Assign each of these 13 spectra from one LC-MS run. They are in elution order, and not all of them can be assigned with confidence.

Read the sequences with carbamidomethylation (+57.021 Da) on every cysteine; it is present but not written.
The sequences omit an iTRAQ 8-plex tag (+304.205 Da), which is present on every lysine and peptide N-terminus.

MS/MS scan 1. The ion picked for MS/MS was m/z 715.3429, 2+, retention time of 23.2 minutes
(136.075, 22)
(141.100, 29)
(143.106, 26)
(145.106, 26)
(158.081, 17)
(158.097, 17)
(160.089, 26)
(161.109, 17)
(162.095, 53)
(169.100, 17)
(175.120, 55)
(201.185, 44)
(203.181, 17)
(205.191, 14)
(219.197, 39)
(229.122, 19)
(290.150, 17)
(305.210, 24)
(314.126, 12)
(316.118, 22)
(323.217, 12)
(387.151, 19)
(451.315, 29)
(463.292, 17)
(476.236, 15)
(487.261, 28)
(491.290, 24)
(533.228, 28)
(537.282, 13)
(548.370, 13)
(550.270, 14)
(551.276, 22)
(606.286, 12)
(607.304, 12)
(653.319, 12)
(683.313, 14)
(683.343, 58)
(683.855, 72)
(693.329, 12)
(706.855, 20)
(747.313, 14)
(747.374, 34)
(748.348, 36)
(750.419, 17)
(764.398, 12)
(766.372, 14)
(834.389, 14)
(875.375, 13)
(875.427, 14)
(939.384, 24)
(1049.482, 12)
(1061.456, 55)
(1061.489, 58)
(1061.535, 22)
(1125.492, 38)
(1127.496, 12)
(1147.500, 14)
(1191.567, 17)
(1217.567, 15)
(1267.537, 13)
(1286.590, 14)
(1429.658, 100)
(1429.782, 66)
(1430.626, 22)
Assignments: 136.075 imm. Y, 175.120 y1, 290.150 y2, 463.292 a1, 491.290 b1, 533.228 y4-NH3, 550.270 y4, 683.343 prec-CH4SO 2+, 766.372 b3, 939.384 y7
Likeliest peptide: WQM[+15.9949]NPYDR
Confidence: 0.90
Modified residues: oxidation on M3
Molecular formula: C56[13C]7H92N17[15N]O18S
Calculated mass: 1428.6763 Da
Mass error: -3.5 ppm
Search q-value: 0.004
Protein match: ATP-dependent RNA helicase (DDX1, A0ABI7X6H9)
Protein's organism: Felis catus
Order taken from the database: Q2-M3, P5-Y6

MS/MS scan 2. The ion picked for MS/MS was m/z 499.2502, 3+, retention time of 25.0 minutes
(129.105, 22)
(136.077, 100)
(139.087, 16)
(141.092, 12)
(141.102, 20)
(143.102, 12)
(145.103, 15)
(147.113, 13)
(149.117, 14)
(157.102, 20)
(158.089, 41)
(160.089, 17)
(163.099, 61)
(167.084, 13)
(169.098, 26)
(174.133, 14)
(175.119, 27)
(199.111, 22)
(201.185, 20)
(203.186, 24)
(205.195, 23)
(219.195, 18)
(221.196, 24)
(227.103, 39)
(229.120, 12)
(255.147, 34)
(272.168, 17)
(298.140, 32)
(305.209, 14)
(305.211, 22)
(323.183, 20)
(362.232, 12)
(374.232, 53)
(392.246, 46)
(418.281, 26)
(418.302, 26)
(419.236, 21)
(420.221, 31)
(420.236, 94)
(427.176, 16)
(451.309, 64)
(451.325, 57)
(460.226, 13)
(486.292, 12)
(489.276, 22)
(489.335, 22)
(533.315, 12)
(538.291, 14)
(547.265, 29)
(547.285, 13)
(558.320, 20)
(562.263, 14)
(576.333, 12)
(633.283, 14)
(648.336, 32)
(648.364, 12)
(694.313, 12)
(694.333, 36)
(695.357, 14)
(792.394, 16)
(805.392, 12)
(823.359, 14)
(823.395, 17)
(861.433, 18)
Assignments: 175.119 y1, 255.147 y2-NH3, 272.168 y2, 305.211 cleaved tag, 392.246 b1, 460.226 y4, 547.265 y5, 558.320 b3-H2O, 576.333 b3, 694.333 y6
Likeliest peptide: SPSPEFSGMPR
Confidence: 0.90
Modified residues: only the fixed ones
Molecular formula: C58[13C]7H102N17[15N]O20S
Calculated mass: 1494.7444 Da
Mass error: -10.4 ppm
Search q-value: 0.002
Protein match: Folate hydrolase 1 (FOLH1, A0ABI7Y0K5)
Protein's organism: Felis catus
Order taken from the database: P2-S3, P4-E5, G8-M9

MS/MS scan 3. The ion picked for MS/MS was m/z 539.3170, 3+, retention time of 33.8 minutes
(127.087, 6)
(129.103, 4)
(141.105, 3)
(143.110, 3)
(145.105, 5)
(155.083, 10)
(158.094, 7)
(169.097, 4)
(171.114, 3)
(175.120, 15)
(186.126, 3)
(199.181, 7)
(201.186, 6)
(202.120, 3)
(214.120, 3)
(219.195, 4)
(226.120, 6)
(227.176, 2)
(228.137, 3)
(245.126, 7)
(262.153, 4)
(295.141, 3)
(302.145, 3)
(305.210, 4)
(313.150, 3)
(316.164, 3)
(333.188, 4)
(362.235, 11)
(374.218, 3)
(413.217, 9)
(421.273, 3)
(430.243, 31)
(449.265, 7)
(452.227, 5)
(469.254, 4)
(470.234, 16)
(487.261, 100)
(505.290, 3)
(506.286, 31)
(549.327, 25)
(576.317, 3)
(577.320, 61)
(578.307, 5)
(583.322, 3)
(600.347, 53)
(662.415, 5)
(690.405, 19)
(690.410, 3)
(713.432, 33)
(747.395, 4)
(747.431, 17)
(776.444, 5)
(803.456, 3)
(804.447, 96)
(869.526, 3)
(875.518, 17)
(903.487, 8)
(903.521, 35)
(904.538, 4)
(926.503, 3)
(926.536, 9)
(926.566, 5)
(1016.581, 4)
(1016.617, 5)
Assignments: 127.087 int(GP-CO), 155.083 int(GP), 158.094 y1-NH3, 169.097 int(PA), 171.114 int(LG), 175.120 y1, 199.181 int(LL-CO), 214.120 int(GGV), 226.120 int(GPA), 227.176 int(LL), 245.126 y2-NH3, 262.153 y2, 313.150 int(GPAS), 316.164 y3-NH3, 333.188 y3, 362.235 b1, 413.217 y4-NH3, 421.273 a2, 430.243 y4, 449.265 b2, 469.254 y5-H2O, 470.234 y5-NH3, 487.261 y5, 506.286 b3, 549.327 a4, 577.320 b4, 583.322 y6-NH3, 600.347 y6, 662.415 a5, 690.410 b5, 713.432 y7, 747.431 b6, 804.447 b7, 869.526 y9, 903.521 b8, 926.536 y10, 1016.617 b9
Likeliest peptide: GSGALGGVLLGPASR
Confidence: 0.99
Modified residues: only the fixed ones
Molecular formula: C63[13C]7H122N21[15N]O21
Calculated mass: 1614.9360 Da
Mass error: -4.2 ppm
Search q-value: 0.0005
Protein match: Epiplakin 1 (EPPK1, A0ABI7VST6)
Protein's organism: Felis catus
Order taken from the database: none

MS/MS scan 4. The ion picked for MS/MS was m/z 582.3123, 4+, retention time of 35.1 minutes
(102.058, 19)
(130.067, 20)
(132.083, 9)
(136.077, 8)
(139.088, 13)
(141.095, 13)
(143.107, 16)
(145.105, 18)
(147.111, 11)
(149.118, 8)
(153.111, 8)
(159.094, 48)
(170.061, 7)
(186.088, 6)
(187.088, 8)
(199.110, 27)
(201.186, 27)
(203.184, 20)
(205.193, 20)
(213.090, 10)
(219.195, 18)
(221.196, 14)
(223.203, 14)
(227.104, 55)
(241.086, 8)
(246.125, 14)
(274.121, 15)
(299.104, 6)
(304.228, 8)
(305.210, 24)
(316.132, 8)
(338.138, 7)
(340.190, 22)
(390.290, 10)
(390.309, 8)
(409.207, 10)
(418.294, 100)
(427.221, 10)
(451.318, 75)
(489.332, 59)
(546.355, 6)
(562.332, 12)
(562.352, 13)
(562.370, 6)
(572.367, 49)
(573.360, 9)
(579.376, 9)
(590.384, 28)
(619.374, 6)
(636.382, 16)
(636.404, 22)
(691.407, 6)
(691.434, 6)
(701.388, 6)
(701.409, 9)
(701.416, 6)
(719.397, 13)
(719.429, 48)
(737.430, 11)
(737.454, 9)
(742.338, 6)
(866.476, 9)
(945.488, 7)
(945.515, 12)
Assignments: 159.094 imm. W, 186.088 int(GQ), 227.104 int(EP), 246.125 int(SW-CO), 274.121 int(SW), 305.210 cleaved tag, 390.309 a1, 418.294 b1, 427.221 int(PELS), 451.318 y1, 489.332 b2, 562.352 y2-NH3, 572.367 b3-H2O, 579.376 y2, 590.384 b3, 619.374 y3-NH3, 636.404 y3, 701.416 b4-H2O, 719.429 b4, 737.454 y4, 742.338 int(PELSWE), 866.476 y5, 945.515 b6
Likeliest peptide: LATEPELSWEETGQK
Confidence: 0.99
Modified residues: only the fixed ones
Molecular formula: C89[13C]14H164N24[15N]2O34
Calculated mass: 2325.2314 Da
Mass error: -4.8 ppm
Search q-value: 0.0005
Protein match: VWFD domain-containing protein (MUC2, A0ABI7W5L6)
Protein's organism: Felis catus
Order taken from the database: P5-E6, L7-E10

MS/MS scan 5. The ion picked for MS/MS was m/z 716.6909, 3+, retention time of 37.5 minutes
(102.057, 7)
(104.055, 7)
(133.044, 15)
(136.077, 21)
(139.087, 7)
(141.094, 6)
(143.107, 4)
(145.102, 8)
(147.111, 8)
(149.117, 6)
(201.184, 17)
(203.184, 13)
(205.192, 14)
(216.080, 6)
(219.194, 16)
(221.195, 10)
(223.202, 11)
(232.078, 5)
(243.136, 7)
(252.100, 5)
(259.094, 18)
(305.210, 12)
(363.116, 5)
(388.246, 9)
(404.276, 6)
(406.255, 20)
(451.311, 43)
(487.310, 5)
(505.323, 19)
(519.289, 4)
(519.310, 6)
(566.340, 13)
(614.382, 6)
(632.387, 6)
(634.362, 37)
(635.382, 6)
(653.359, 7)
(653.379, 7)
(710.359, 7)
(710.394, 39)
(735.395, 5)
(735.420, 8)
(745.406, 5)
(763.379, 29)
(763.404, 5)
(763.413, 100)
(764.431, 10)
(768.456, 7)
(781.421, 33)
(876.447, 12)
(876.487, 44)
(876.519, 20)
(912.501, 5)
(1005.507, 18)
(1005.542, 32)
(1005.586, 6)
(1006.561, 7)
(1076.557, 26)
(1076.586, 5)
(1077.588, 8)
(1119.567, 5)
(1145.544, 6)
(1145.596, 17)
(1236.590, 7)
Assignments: 104.055 imm. M, 305.210 cleaved tag, 406.255 b1, 451.311 y1, 487.310 b2-H2O, 505.323 b2, 566.340 y2, 634.362 b3, 653.379 y3, 710.394 y4, 745.406 b4-H2O, 763.413 b4, 781.421 y5, 876.487 b5, 1005.542 b6, 1076.586 b7, 1236.590 b8
Likeliest peptide: TVEEIEACMAGSDK
Confidence: 0.99
Modified residues: only the fixed ones
Molecular formula: C75[13C]14H150N22[15N]2O32S2
Calculated mass: 2147.0700 Da
Mass error: -8.9 ppm
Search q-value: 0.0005
Protein match: Xaa-Pro dipeptidase (PEPD, A0ABI7X4S9)
Protein's organism: Felis catus
Order taken from the database: none

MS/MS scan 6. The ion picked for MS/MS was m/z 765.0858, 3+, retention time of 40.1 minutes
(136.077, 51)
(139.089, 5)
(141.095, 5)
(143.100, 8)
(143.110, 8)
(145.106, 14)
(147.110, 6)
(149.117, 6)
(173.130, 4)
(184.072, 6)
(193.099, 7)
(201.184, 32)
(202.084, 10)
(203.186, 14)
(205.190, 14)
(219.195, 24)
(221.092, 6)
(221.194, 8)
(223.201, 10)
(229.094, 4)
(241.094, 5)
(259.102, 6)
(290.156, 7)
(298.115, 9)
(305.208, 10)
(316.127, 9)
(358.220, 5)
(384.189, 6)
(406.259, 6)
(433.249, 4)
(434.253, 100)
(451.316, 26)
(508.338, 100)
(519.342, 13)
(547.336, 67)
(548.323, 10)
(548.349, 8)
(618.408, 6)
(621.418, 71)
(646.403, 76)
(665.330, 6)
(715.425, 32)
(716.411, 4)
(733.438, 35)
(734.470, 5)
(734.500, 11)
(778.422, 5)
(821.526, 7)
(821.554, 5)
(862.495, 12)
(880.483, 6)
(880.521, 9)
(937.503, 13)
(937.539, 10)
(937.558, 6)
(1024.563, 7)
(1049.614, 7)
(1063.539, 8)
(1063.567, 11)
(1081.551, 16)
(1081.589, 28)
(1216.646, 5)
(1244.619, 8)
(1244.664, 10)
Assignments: 136.077 imm. Y, 221.092 int(GY), 229.094 int(GGN), 241.094 int(GNS-H2O), 259.102 int(GNS), 406.259 a1, 434.253 b1, 451.316 y1, 508.338 y2, 519.342 a2, 547.336 b2, 618.408 a3, 621.418 y3, 646.403 b3, 715.425 b4-H2O, 733.438 b4, 734.500 y4, 821.526 y5, 862.495 b5-H2O, 880.521 b5, 937.539 b6, 1024.563 b7, 1049.614 y8, 1063.567 b8-H2O, 1081.589 b8, 1216.646 a9, 1244.664 b9
Likeliest peptide: EIVSFGSGYGGNSLLGK
Confidence: 0.99
Modified residues: only the fixed ones
Molecular formula: C89[13C]14H165N25[15N]2O31
Calculated mass: 2292.2575 Da
Mass error: -9.6 ppm
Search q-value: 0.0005
Protein match: phosphoenolpyruvate carboxykinase (GTP) (PCK2, A0ABI7ZXR9)
Protein's organism: Felis catus
Order taken from the database: G10-N12

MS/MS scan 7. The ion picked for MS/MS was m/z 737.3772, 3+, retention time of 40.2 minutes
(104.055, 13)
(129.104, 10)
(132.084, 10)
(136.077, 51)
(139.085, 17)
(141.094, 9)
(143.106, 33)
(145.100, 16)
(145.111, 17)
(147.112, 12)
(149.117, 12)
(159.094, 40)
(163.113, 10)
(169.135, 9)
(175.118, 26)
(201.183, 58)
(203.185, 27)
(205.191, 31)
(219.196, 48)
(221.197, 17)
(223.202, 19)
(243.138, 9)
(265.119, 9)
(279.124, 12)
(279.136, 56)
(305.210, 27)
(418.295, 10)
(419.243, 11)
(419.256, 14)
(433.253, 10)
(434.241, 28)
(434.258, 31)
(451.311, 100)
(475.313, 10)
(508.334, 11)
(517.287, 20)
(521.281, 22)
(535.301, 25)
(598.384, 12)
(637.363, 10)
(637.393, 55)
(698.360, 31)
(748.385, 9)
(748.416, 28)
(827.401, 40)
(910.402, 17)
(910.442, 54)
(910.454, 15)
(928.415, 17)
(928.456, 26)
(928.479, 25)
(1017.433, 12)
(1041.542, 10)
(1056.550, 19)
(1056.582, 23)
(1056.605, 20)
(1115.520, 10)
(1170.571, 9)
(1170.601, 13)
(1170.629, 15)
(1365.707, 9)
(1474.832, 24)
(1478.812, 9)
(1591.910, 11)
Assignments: 104.055 imm. M, 136.077 imm. Y, 159.094 imm. W, 305.210 cleaved tag, 434.258 b1, 451.311 y1, 517.287 b2-H2O, 535.301 b2, 637.393 y2, 698.360 b3, 748.385 y10-NH3 2+, 748.416 y3-NH3, 827.401 b4, 910.442 b5-H2O, 928.456 b5, 1041.542 b6, 1365.707 y9-H2O
Likeliest peptide: ETYETLASDMQWK
Confidence: 0.99
Modified residues: only the fixed ones
Molecular formula: C84[13C]14H152N22[15N]2O31S
Calculated mass: 2209.1186 Da
Mass error: -4.0 ppm
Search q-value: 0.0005
Protein match: Phosphatase 2A Regulatory Subunit A helical domain-containing protein (PPP4R1, A0ABI7WBY1)
Protein's organism: Felis catus
Order taken from the database: A7-Q11

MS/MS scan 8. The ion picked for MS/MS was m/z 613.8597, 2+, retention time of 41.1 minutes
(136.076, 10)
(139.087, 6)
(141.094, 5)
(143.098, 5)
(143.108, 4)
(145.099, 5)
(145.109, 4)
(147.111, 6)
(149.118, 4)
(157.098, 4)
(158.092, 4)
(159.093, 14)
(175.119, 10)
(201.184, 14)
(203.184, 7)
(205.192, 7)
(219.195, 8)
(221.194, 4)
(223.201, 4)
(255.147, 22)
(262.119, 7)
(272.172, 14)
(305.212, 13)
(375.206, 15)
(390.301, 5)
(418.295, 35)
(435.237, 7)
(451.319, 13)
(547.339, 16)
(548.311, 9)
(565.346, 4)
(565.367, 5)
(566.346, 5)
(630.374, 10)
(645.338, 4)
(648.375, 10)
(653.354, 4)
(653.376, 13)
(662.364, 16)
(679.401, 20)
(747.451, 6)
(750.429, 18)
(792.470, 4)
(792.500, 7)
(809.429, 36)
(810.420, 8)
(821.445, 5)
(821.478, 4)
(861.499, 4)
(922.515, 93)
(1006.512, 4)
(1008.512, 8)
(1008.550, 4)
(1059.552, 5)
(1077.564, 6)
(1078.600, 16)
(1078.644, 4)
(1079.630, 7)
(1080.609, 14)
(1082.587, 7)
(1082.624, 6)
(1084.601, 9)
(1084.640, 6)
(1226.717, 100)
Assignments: 136.076 imm. Y, 158.092 y1-NH3, 175.119 y1, 255.147 y2-NH3, 272.172 y2, 305.212 cleaved tag, 390.301 a1, 418.295 b1, 435.237 y3, 548.311 y4, 565.367 b2, 645.338 y5-NH3, 662.364 y5, 679.401 b3, 792.500 b4, 809.429 y6, 1226.717 prec
Likeliest peptide: IFNLYPR
Confidence: 0.85
Also possible: LFNIYPR (confidence 0.05); IFNIYPR (confidence 0.05)
Leucine and isoleucine cannot be told apart here.
Modified residues: only the fixed ones
Molecular formula: C52[13C]7H91N14[15N]O13
Calculated mass: 1225.7126 Da
Mass error: -6.3 ppm
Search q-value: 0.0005
Order taken from the database: none

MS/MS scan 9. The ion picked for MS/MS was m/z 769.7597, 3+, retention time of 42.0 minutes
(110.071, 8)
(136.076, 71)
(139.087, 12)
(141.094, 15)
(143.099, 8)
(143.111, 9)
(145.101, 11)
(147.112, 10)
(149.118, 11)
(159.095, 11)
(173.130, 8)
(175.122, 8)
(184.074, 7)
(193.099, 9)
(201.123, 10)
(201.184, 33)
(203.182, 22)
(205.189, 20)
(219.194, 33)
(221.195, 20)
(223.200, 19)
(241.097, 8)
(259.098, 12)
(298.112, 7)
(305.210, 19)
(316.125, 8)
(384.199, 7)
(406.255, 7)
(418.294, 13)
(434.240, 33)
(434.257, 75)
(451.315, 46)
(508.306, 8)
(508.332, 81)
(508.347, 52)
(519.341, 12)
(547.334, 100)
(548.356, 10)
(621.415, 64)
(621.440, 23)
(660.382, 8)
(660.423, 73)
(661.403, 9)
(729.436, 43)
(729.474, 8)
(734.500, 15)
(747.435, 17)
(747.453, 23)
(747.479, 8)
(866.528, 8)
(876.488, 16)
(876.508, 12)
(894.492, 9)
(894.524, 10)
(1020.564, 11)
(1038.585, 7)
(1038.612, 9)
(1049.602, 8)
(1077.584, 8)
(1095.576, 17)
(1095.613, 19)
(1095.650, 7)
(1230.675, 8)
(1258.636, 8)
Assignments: 136.076 imm. Y, 201.123 int(IS), 305.210 cleaved tag, 316.125 int(GGNS), 406.255 a1, 434.257 b1, 451.315 y1, 508.347 y2, 519.341 a2, 547.334 b2, 621.415 y3, 660.423 b3, 729.436 b4-H2O, 734.500 y4, 747.453 b4, 866.528 a5, 876.508 b5-H2O, 894.524 b5, 1020.564 b7-H2O, 1038.585 b7, 1077.584 b8-H2O, 1095.613 b8
Likeliest peptide: EIISFGSGYGGNSLLGK
Confidence: 0.99
Modified residues: only the fixed ones
Molecular formula: C90[13C]14H167N25[15N]2O31
Calculated mass: 2306.2732 Da
Mass error: -6.9 ppm
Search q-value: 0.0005
Protein match: Phosphoenolpyruvate carboxykinase, cytosolic [GTP] (PCK1, A0ABI7WKA3)
Protein's organism: Felis catus
Order taken from the database: G6-S7, Y9-S13

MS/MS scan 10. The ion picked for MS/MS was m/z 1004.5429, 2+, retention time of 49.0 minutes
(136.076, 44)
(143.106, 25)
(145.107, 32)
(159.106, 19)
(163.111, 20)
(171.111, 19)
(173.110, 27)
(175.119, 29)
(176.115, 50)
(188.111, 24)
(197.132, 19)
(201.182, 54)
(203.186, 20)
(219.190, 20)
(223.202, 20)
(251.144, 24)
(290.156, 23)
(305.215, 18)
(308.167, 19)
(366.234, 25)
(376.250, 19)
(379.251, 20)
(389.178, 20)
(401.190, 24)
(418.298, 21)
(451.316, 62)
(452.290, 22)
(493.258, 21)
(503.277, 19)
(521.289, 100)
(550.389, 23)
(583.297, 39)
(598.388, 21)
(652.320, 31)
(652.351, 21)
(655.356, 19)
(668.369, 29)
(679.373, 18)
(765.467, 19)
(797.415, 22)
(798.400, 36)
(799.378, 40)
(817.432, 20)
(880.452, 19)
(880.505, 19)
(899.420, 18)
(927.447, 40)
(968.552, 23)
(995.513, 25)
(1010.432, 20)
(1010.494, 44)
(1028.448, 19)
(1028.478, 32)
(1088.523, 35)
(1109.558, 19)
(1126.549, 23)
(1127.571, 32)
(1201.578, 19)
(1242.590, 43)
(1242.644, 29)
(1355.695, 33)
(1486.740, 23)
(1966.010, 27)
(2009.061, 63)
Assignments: 136.076 imm. Y, 451.316 y1, 550.389 y2, 583.297 b2, 899.420 b5, 1028.478 b6
Likeliest peptide: YDNMAELFAVVK
Confidence: 0.60

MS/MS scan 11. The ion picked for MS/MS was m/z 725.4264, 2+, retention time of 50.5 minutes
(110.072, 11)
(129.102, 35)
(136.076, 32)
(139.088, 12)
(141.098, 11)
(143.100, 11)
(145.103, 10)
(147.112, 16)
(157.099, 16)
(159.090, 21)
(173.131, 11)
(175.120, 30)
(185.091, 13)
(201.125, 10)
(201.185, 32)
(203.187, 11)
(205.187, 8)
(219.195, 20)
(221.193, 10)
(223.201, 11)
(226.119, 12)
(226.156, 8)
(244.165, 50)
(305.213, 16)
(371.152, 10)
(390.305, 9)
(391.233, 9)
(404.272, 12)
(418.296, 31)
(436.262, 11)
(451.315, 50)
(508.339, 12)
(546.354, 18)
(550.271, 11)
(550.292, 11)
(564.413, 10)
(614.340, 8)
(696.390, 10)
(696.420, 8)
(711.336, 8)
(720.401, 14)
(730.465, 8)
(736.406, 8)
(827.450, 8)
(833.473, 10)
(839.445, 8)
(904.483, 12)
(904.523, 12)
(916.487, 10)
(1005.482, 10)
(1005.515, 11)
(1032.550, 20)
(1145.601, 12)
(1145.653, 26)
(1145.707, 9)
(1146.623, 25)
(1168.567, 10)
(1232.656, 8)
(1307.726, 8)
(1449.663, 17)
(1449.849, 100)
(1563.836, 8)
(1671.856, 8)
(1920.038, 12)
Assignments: 175.120 y1, 305.213 cleaved tag, 390.305 a1, 418.296 b1, 546.354 b2, 550.271 y4, 730.465 b4, 833.473 y7, 904.523 y8, 1032.550 y9, 1449.849 prec
Likeliest peptide: LQALGLPFMR
Confidence: 0.90
Modified residues: only the fixed ones
Molecular formula: C60[13C]7H112N17[15N]O15S
Calculated mass: 1448.8480 Da
Mass error: -6.8 ppm
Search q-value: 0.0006
Protein match: 2-(3-amino-3-carboxypropyl)histidine synthase subunit 1 (DPH1, A0ABI8AIZ0)
Protein's organism: Felis catus
Order taken from the database: G5-L6, P7-M9

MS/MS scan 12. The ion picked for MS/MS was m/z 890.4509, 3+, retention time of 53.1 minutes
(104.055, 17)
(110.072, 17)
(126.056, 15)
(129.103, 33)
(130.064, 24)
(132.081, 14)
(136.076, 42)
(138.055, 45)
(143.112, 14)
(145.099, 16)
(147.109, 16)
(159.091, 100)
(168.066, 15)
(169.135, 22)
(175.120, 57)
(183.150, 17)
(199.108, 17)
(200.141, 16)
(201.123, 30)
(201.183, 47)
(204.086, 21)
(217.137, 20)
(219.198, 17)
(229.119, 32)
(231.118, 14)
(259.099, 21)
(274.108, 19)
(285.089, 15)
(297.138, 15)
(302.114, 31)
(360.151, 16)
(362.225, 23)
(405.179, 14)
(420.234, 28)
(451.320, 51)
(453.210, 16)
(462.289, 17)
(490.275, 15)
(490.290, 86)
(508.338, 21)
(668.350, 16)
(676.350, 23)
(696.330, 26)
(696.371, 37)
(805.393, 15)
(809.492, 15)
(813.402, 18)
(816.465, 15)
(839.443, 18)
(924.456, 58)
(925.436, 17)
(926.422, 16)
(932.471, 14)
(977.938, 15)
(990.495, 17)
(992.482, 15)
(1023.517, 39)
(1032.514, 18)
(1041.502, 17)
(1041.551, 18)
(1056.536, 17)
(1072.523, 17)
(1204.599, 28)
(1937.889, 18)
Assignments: 110.072 imm. H, 136.076 imm. Y, 159.091 imm. W, 175.120 y1, 420.234 b1, 668.350 a3, 696.330 b3, 839.443 y6, 924.456 b5, 1023.517 b6, 1041.551 y8, 1204.599 y9
Likeliest peptide: DFELDVLEEAYTTEHWLVR
Confidence: 0.90
Modified residues: only the fixed ones
Molecular formula: C115[13C]7H181N28[15N]O38
Calculated mass: 2668.3328 Da
Mass error: -0.7 ppm
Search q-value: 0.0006
Protein match: Dolichyl-diphosphooligosaccharide--protein glycosyltransferase subunit STT3A (STT3A, A0ABI7XW83)
Protein's organism: Felis catus
Order taken from the database: F2-E3, L4-D5, L7-A10, E14-V18

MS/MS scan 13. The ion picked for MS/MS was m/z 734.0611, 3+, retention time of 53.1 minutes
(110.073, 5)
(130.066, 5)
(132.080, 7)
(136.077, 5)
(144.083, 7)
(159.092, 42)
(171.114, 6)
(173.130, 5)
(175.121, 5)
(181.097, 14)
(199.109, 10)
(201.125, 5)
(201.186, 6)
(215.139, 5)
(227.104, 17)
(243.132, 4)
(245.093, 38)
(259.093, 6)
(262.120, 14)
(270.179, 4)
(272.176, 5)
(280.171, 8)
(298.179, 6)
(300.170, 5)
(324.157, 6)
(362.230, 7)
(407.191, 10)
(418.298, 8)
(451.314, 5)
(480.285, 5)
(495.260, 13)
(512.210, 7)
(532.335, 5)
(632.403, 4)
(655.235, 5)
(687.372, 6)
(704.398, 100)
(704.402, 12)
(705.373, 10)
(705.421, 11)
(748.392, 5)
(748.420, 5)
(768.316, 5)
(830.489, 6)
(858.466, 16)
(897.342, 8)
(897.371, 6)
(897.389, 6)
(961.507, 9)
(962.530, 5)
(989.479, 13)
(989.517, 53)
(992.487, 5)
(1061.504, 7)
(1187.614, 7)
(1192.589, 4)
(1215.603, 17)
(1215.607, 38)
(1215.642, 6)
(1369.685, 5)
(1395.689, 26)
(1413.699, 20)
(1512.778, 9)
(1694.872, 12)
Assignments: 159.092 imm. W, 171.114 int(PT-CO), 181.097 int(PT-H2O), 199.109 int(PT), 227.104 int(PE), 262.120 y2, 272.176 int(LW-CO), 300.170 int(LW), 324.157 int(PEP), 495.260 b7 2+, 687.372 b4-NH3, 704.398 b4, 748.392 b12-NH3 2+, 858.466 b6, 961.507 b16-NH3 2+, 989.517 b7, 1187.614 a9, 1215.607 b9, 1395.689 b11-H2O, 1413.699 b11, 1512.778 b12, 1694.872 b14-H2O
Likeliest peptide: RGADPGMPEPTVLSLLWG
Confidence: 0.90
Modified residues: only the fixed ones
Molecular formula: C92[13C]7H158N25[15N]O28S
Calculated mass: 2199.1665 Da
Mass error: -2.3 ppm
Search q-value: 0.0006
Protein match: Translocase of outer membrane 7 kDa subunit homolog (TOMM7, A0ABI7XD45)
Protein's organism: Felis catus
Order taken from the database: R1-D4, P5-G6, P8-E9, P10-T11, L13-L16, W17-G18

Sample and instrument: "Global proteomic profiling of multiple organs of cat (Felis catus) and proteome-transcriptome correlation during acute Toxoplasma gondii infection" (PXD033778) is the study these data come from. The material is from Felis catus. Cats were orally infected with Toxoplasma gondii PRU cysts or given PBS, and six organs were harvested on day 7 post-infection. iTRAQ 8-plex proteomics compared infected and control cats in each organ. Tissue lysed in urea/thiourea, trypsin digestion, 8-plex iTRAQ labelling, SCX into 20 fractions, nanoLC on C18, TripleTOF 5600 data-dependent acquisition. Recorded for this sample: time: 7 days post-infection. Digested with trypsin. Recorded on TripleTOF 5600.